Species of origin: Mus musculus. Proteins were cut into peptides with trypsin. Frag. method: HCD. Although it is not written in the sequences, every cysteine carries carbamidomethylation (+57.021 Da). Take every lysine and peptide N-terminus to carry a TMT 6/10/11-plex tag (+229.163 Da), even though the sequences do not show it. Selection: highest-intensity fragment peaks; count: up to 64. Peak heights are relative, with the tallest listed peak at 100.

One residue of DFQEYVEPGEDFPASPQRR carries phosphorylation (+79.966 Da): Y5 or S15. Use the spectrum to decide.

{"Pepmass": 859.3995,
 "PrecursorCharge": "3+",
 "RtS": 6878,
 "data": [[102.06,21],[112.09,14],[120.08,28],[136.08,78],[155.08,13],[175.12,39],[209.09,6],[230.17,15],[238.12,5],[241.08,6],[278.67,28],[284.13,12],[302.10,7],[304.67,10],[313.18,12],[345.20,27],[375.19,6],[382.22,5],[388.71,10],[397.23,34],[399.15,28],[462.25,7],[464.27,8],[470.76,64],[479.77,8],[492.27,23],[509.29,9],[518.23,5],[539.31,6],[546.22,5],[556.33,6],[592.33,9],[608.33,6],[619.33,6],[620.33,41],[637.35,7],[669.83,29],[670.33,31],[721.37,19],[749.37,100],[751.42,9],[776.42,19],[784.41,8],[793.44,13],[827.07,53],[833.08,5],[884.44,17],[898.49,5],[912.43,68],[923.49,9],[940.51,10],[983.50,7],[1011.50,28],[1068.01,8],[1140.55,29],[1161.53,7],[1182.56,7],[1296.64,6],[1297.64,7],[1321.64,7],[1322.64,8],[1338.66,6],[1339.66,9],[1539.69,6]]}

Compatible with b5+ at 912.43, b6+ at 1011.50 and b7+ at 1140.55: S15. Not compatible: Y5. The residue carrying it is S15: DFQEYVEPGEDFPAS(+79.97)PQRR.

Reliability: 99%
Peak annotations: [(102.06, "imm E"), (112.09, "imm R-NH3"), (120.08, "imm F"), (136.08, "imm Y"), (155.08, "int(PG)"), (175.12, "y1+"), (230.17, "intact tag"), (278.67, "y4++"), (284.13, "int(EPG)"), (302.10, "int(GED)"), (313.18, "y5-H3PO4++"), (345.20, "b1+"), (382.22, "int(PQR)"), (397.23, "y7-H3PO4++"), (399.15, "int(PGED)"), (464.27, "a2+"), (470.76, "y8-H3PO4++"), (492.27, "b2+"), (539.31, "y4-NH3+"), (546.22, "int(PGEDF)"), (556.33, "y4+"), (592.33, "a3+"), (620.33, "b3+"), (669.83, "y12-H3PO4++"), (670.33, "y12-H3PO4++ iso1"), (721.37, "a4+"), (749.37, "b4+"), (793.44, "y7-H3PO4+"), (884.44, "a5+"), (912.43, "b5+"), (940.51, "y8-H3PO4+"), (983.50, "a6+"), (1011.50, "b6+"), (1140.55, "b7+"), (1338.66, "y12-H3PO4+"), (1339.66, "y12-H3PO4+ iso1")]